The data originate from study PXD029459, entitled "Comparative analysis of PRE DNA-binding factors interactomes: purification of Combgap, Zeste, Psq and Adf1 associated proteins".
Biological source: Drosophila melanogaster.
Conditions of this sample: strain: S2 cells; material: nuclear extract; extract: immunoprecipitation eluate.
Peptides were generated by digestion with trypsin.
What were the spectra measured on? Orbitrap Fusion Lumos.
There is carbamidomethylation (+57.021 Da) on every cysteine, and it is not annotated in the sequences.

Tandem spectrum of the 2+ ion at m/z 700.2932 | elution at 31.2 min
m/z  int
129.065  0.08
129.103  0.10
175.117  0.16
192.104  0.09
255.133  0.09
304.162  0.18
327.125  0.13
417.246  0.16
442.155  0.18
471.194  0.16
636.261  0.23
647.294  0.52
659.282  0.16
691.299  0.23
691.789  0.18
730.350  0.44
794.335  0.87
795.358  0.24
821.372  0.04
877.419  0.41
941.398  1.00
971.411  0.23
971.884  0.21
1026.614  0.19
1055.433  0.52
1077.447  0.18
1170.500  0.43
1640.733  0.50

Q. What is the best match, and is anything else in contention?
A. GATDNFM[+15.9949]DDIER - confident, 99%

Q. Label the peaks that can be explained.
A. y7 at 941.40; y6 at 794.34; y8 at 1055.43; y5 at 647.29; precursor-H2O 2+ at 691.30; y10 2+ at 636.26; b5-NH3 at 442.16; y2 at 304.16; precursor-NH3 2+ at 691.79; y3 at 417.25; y7 2+ at 471.19; y1 at 175.12; b4-H2O at 327.13; b2 at 129.07